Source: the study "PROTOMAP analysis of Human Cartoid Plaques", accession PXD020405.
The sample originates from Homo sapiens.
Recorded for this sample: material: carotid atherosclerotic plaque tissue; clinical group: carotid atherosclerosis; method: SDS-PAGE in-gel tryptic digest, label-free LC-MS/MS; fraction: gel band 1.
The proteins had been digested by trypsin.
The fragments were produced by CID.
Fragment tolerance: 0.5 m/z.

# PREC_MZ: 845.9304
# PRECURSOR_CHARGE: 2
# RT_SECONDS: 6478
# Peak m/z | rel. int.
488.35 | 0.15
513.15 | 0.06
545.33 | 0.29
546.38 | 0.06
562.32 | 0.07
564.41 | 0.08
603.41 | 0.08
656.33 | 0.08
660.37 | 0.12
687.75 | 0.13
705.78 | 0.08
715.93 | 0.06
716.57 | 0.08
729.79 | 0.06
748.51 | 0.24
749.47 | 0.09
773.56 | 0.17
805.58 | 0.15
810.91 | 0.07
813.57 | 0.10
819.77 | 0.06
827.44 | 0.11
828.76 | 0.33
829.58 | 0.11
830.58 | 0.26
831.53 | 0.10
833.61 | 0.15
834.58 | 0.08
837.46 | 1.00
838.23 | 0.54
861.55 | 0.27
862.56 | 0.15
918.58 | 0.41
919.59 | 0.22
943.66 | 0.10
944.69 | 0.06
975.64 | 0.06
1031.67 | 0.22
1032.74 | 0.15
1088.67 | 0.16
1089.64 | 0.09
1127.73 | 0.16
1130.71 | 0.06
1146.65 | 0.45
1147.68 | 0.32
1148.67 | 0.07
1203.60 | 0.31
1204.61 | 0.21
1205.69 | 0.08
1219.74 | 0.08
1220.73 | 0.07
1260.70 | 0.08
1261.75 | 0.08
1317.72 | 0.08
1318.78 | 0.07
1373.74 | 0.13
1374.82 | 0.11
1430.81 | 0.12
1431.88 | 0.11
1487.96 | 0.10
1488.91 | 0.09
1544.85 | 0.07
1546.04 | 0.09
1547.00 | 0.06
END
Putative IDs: {"REEFWLGLD[Carbamidomethyl]NLNK": 0.70, "none of these": 0.30}
Observed mass: 1689.846 Da
Labelled peaks: b7+ at 918.58; b9+ at 1203.60; b4-NH3+ at 545.33; b6+ at 861.55; y7+ at 830.58; b5+ at 748.51; b8+ at 1031.67; b7+ 13C at 919.59; b9+ 13C at 1204.61; y6+ at 773.56; y4+ at 488.35; b6+ 13C at 862.56; b8+ 13C at 1032.74; y5+ at 660.37; b11+ at 1430.81; b11+ 13C at 1431.88; y7+ 13C at 831.53; y8+ at 943.66; y7-NH3+ at 813.57; b5+ 13C at 749.47; b10+ at 1317.72; b10+ 13C at 1318.78; b4+ at 562.32; b12+ at 1544.85; b11++ at 715.93; b4-NH3+ 13C at 546.38; y8+ 13C at 944.69